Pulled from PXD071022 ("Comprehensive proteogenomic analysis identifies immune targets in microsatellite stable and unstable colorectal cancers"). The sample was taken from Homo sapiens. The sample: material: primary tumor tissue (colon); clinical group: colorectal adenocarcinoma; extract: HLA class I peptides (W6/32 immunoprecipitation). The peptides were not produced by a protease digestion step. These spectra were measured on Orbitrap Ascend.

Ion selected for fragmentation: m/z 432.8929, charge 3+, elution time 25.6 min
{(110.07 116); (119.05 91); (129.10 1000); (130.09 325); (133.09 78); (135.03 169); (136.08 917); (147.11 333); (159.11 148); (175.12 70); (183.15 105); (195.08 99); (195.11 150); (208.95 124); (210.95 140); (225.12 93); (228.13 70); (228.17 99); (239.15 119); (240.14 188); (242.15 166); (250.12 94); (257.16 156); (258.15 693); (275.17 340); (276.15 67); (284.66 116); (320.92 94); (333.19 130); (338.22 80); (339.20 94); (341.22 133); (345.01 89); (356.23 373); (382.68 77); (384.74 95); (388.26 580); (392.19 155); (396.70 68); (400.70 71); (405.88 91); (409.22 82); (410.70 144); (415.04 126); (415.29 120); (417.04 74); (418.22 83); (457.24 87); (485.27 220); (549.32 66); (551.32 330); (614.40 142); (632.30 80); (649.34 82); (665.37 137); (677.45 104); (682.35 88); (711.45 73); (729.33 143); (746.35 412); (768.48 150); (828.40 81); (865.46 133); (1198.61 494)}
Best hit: KVQEM(ox)NYIQK - 99%
Modified residues: oxidation on M5
Formula: C56H93N15O18S
Theoretical neutral mass: 1295.6544 Da
Share of listed intensity explained: 55%
Bond coverage: 7 of 9
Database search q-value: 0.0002
Organism: Homo sapiens
Explained peaks:
y1-H2O: 129.10
imm. Y: 136.08
y2-NH3: 258.15
y3: 388.26
b6: 746.35
b3: 356.23
y2: 275.17
y1: 147.11
y4: 551.32
y1-NH3: 130.09
b4: 485.27
internal-IQ: 242.15
y2-H2O: 257.16
b6-NH3: 729.33
b2: 228.17
b3-NH3: 339.20
b6-CH4SO: 682.35
b3-H2O: 338.22
internal-VQ: 228.13